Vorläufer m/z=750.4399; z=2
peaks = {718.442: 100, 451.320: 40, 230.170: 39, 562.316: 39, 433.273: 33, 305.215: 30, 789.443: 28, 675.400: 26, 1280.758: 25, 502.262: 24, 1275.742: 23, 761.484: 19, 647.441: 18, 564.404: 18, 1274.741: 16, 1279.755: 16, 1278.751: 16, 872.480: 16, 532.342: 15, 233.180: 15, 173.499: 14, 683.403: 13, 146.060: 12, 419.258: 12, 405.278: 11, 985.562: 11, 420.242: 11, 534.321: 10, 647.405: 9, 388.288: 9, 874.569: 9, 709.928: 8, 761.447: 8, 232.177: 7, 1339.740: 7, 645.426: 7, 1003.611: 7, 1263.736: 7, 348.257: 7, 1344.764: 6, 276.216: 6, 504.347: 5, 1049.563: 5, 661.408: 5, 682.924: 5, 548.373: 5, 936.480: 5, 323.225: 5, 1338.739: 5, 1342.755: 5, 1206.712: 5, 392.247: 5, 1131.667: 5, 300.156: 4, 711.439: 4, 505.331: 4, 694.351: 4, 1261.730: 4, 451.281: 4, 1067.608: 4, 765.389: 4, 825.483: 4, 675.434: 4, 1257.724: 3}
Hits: {"[TMTpro]-QEINM[Oxidation]LK[TMTpro]": "99%"}
Elemental formula: C53[13C]14H116N12[15N]4O19S | Calculated mass: 1498.8674 Da | Precursor mass error: -1.5 ppm | Explained intensity: 53% | Bond coverage: 6 of 6 | Measured neutral mass: 1498.865 Da | Stretches of unproven order: none
Matched peaks: 305.22 -> whole tag, 405.28 -> a1, 433.27 -> b1, 451.32 -> y1, 534.32 -> a2, 562.32 -> b2, 564.40 -> y2, 647.41 -> a3, 647.44 -> y3-CH4SO, 675.40 -> b3, 711.44 -> y3, 718.44 -> prec-CH4SO++, 761.45 -> a4, 761.48 -> y4-CH4SO, 789.44 -> b4, 825.48 -> y4, 872.48 -> b5-CH4SO, 874.57 -> y5-CH4SO, 936.48 -> b5, 985.56 -> b6-CH4SO, 1003.61 -> y6-CH4SO, 1049.56 -> b6, 1067.61 -> y6

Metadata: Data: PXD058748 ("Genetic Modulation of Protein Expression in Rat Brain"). organism=Rattus norvegicus. The sample: material: whole brain. Proteins were digested with trypsin. Peptides were fragmented with HCD and the spectra were recorded on Orbitrap Fusion.